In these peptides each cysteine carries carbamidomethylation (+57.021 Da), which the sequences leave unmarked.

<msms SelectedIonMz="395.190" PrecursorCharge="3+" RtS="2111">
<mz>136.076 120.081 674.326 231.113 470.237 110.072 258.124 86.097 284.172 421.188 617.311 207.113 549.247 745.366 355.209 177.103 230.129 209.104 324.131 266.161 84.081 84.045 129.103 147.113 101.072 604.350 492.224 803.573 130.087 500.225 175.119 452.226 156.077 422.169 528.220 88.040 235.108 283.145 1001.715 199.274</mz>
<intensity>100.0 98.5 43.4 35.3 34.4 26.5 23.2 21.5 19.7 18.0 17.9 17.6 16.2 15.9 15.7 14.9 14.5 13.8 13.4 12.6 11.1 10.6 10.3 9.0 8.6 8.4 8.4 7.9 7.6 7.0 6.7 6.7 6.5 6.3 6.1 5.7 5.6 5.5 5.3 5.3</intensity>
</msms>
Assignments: 147.113 is y1 +K | 284.172 is y2 +H | 355.209 is y3 +A | 470.237 is y4 +D | 617.311 is y5 +F | 674.326 is y6 +G | 745.366 is y7 +A | 129.103 is y1-H2O | 130.087 is y1-NH3 | 266.161 is y2-H2O | 452.226 is y4-H2O | 258.124 is b2-H2O | 421.188 is b3-H2O | 422.169 is b3-NH3 | 492.224 is b4-H2O | 549.247 is b5-H2O | 101.072 is a1 | 207.113 is int(YA-CO) | 209.104 is int(AH) | 235.108 is int(YA) | 324.131 is int(DAH) | 84.045 is imm Q-NH3 | 84.081 is imm K-NH3 | 88.040 is imm D | 110.072 is imm H | 120.081 is imm F | 136.076 is imm Y
Likeliest peptide: QFYAGFDAHK
ID confidence: 0.99
Elemental formula: C56H74N14O15; Intensity explained: 80%; Bonds covered: 7 of 9; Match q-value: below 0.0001

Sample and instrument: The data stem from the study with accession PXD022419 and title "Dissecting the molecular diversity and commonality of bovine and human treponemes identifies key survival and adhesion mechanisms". Recorded for this sample: organism: Treponema phagedenis; material: cell pellet. The digest was prepared with trypsin. Acquisition instrument: Q Exactive.